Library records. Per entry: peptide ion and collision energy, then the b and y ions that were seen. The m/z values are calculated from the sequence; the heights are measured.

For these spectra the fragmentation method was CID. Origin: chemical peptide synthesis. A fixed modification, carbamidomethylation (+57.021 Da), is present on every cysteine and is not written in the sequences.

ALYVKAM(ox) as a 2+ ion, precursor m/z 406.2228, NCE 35
185.128 32 b2
314.162 21 y5^2
348.192 11 b3
365.185 6 y3
370.704 4 y6^2
447.260 4 b4
464.254 19 y4
627.317 100 y5

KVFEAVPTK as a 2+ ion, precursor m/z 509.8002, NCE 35
147.113 2 y1
228.171 8 b2
248.160 5 y2
258.163 2 y5^2
345.213 56 y3
375.239 4 b3
396.219 1 y7^2
444.282 10 y4
445.753 3 y8^2
515.319 9 y5
575.319 5 b5
644.361 15 y6
674.387 35 b6
771.440 3 b7
791.430 100 y7
872.488 10 b8
890.498 58 y8

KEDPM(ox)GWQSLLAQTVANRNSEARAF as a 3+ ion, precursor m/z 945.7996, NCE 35
373.172 9 b3
464.262 5 y4
668.342 2 y12^2
732.371 1 y13^2
767.890 2 y14^2
794.379 2 y7
801.385 2 b14^2
824.432 4 y15^2
860.361 3 b7
880.974 4 y16^2
924.490 100 y17^2
988.419 12 b8
1081.559 6 y19^2
1110.069 15 y20^2
1183.587 1 y21^2
1186.569 5 b21^2
1222.087 2 b22^2
1232.114 61 y22^2
1289.627 6 y23^2
1354.148 6 y24^2